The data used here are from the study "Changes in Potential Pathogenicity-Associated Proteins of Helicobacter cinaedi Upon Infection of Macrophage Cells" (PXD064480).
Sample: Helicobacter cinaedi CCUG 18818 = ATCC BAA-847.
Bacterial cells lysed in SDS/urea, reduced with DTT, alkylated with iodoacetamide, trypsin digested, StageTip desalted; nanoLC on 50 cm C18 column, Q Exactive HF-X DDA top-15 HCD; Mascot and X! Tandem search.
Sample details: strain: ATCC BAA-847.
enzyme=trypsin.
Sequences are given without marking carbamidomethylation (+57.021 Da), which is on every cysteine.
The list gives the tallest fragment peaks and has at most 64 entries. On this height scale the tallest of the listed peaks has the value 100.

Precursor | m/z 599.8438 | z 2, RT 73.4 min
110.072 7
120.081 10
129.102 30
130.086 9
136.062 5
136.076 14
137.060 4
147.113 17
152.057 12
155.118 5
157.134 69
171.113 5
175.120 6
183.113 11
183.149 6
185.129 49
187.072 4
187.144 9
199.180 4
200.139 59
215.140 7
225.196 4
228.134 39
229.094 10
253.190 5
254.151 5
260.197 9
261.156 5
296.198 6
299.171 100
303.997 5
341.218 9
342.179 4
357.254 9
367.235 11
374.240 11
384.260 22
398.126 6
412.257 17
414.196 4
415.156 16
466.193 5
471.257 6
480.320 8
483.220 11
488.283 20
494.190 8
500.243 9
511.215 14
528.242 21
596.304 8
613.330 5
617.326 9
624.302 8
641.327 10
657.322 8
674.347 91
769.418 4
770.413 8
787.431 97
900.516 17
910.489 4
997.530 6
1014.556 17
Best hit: ALNIIGENNIK - 99%
Matched intensity: 74%
Backbone bonds with an ion: 9 of 10
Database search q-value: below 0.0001
From protein: Uncharacterized protein (HCBAA847_1551, A0AAI8MNJ4)
Species: Helicobacter cinaedi
Neutral mass: 1197.673 Da
Annotated peaks: 299.171 b3, 787.431 y7, 674.347 y6, 157.134 a2, 200.139 internal-LN-CO, 185.129 b2, 228.134 internal-LN, 129.102 y1-H2O, 384.260 a4, 488.283 y4, 147.113 y1, 900.516 y8, 412.257 b4, 1014.556 y9, 415.156 internal-GENN, 374.240 y3, 229.094 internal-NN, 617.326 y5, 260.197 y2, 130.086 y1-NH3, 341.218 internal-LNI, 657.322 y6-NH3, 997.530 y9-NH3, 471.257 y4-NH3, 171.113 internal-IG, 342.179 internal-NNI, 769.418 y7-H2O, 414.196 internal-IGEN, 187.072 internal-GE